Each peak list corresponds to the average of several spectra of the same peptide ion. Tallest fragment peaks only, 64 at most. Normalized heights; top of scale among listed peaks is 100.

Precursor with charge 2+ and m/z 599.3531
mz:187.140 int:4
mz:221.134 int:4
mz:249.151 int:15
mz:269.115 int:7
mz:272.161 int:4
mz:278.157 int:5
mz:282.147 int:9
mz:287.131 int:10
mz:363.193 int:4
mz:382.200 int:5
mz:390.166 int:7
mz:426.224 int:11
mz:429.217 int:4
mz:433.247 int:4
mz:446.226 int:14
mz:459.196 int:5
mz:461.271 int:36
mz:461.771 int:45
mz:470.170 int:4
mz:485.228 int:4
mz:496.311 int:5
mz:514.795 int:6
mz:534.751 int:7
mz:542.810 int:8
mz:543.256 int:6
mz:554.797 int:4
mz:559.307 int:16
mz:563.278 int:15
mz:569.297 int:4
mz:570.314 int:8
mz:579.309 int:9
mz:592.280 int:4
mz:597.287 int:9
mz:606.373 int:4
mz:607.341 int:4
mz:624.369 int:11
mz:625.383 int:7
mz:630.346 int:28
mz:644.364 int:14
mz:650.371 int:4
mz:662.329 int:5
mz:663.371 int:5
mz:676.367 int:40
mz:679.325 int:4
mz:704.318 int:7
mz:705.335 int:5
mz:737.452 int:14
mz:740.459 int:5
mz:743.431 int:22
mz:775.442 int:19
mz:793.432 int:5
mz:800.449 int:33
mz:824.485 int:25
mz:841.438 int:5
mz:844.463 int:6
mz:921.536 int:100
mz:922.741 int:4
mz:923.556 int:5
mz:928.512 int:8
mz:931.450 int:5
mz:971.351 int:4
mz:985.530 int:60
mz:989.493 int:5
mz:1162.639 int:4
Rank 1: LYPSIQHLVK, 99%
Intensity explained: 37%; Order not shown by the fragments: H7-K10
Ions assigned: y8 921.536, int(PSIQHL) 676.367, y8(2+) 461.271, y7 824.485, a2 249.151, int(PSIQH) 563.278, y6 737.452, y5 624.369, int(PSIQ) 426.224, y9(2+) 542.810, y4 496.311, y5-NH3 607.341

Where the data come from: Sample organism: Zea mays. MS2 fragmentation method: CID.